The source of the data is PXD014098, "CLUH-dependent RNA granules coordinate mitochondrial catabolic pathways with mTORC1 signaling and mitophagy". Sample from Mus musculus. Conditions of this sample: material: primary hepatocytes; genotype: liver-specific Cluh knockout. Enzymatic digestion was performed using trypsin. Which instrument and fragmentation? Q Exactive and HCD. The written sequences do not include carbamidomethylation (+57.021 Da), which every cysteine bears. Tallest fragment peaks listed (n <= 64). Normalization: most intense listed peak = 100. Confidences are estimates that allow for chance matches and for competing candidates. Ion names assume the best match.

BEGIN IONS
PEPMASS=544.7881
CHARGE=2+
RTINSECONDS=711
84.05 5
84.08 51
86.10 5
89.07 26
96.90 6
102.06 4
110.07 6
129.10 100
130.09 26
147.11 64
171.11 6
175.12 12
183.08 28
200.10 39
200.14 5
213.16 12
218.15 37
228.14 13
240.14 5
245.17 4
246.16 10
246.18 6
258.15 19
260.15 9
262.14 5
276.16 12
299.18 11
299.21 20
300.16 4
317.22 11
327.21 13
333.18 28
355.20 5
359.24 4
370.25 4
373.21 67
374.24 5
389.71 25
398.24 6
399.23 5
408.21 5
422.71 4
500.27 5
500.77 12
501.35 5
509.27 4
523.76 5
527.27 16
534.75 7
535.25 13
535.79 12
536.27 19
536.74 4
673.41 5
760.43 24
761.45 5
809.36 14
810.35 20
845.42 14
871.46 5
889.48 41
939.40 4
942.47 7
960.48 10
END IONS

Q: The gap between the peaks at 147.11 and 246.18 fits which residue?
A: Gap: 99.07 | Match: valine (V) | Residue mass: 99.07

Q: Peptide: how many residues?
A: It contains 10 residues.

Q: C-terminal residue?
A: Lysine, K.

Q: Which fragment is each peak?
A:
147.11 y1 +K
246.18 y2 +V
501.35 y4 +RV
760.43 y7 +SGD
889.48 y8 +E
509.27 y9^2+ +Q
200.10 b2 +AQ
942.47 b9
129.10 y1-H2O
130.09 y1-NH3
871.46 y8-H2O
500.27 y9-H2O^2+
183.08 b2-NH3
535.79 precursor-H2O^2+
536.27 precursor-NH3^2+
84.05 imm. E-H2O
84.08 imm. K-NH3
102.06 imm. E

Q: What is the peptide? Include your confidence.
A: AQESGDRVVK 99%

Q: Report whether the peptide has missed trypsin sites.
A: 1 in total, after R7.

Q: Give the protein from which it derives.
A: Protein FAM25A (Fam25a, Q8CF02), residues 54 to 63.